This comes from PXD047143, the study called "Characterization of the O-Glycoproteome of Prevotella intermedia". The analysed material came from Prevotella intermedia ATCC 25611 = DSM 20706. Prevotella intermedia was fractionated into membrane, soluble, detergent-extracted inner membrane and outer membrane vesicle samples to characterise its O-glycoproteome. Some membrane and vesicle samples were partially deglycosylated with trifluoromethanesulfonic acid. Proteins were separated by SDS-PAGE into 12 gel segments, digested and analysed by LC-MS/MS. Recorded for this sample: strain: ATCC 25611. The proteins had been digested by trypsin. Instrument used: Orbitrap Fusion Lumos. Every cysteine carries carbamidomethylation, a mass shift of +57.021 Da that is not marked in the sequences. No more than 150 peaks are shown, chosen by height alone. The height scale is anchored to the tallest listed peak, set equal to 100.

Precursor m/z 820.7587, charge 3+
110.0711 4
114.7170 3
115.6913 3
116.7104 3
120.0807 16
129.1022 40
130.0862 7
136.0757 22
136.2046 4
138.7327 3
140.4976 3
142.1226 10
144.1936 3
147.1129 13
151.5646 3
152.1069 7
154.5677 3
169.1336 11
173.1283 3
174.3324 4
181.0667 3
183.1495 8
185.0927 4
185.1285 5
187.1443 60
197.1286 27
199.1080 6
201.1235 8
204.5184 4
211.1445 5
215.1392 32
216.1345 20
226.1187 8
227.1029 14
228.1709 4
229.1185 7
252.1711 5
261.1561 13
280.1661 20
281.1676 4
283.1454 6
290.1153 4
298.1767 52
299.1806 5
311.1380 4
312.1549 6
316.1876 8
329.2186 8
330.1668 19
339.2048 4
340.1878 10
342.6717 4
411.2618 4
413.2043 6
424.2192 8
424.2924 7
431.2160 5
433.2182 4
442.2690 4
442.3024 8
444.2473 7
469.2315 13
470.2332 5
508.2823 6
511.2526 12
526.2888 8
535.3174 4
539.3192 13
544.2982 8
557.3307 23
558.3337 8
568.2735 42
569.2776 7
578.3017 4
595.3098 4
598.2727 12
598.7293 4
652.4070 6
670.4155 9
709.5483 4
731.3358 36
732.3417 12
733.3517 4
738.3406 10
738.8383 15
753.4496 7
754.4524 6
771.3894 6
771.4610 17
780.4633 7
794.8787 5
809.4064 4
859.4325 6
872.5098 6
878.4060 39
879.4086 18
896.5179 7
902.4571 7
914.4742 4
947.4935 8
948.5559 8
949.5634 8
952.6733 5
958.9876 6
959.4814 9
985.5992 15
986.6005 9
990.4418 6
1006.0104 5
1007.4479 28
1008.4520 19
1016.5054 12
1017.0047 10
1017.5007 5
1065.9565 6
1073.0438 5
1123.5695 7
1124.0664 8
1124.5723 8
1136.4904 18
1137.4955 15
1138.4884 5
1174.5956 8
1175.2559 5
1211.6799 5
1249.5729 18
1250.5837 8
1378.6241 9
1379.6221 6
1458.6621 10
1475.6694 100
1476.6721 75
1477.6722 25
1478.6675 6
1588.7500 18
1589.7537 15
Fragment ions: 147.11 -> y1; 261.16 -> y2; 424.22 -> y3; 511.25 -> y4; 568.27 -> y5; 731.34 -> y6; 878.41 -> y7; 1007.45 -> y8; 1136.49 -> y9; 1249.57 -> y10; 1378.62 -> y11; 1475.67 -> y12; 738.34 -> y12(2+); 1588.75 -> y13; 794.88 -> y13(2+); 958.99 -> y16(2+); 1016.51 -> y17(2+); 1073.04 -> y18(2+); 1123.57 -> y19(2+); 215.14 -> b2; 316.19 -> b3; 544.30 -> b5; 872.51 -> b8; 985.60 -> b9; 1211.68 -> b11; 129.10 -> y1-18; 130.09 -> y1-17; 197.13 -> b2-18; 298.18 -> b3-18; 411.26 -> b4-18; 526.29 -> b5-18; 187.14 -> a2; 173.13 -> LS-28 internal; 183.15 -> LP-28 internal; 199.11 -> PE-28 internal; 201.12 -> LS internal; 211.14 -> LP internal; 216.13 -> SK internal; 227.10 -> PE internal; 229.12 -> ID internal; 283.15 -> FY-28 internal; 311.14 -> FY internal; 312.15 -> TID-18 internal; 329.22 -> LSK internal; 330.17 -> TID internal; 340.19 -> LPE internal; 431.22 -> TTID internal; 442.30 -> LSKL internal; 444.25 -> DLSK internal; 469.23 -> PELE internal; 598.27 -> PELEE internal; 120.08 -> imm. F; 136.08 -> imm. Y; 299.18 -> b3-18 M+1; 470.23 -> PELE internal M+1; 569.28 -> y5 M+1; 732.34 -> y6 M+1; 733.35 -> y6 M+2; 738.84 -> y12(2+) M+1; 879.41 -> y7 M+1; 959.48 -> y16(2+) M+1; 986.60 -> b9 M+1; 1008.45 -> y8 M+1; 1017.00 -> y17(2+) M+1; 1017.50 -> y17(2+) M+2; 1124.07 -> y19(2+) M+1; 1124.57 -> y19(2+) M+2; 1137.50 -> y9 M+1; 1250.58 -> y10 M+1; 1379.62 -> y11 M+1; 1476.67 -> y12 M+1; 1477.67 -> y12 M+2; 1478.67 -> y12 M+3; 1589.75 -> y13 M+1
Likeliest peptide: LTTIDLSKLPELEEFYGSYNK
ID confidence: 99%
Mods: none; Formula: C113H174N24O37; Calculated monoisotopic mass: 2459.2472 Da; Mass error: +2.9 ppm; Bond coverage: 17 of 20; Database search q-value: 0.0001; Precursor neutral mass: 2459.254 Da; Order taken from the database: L1-T2, L6-K8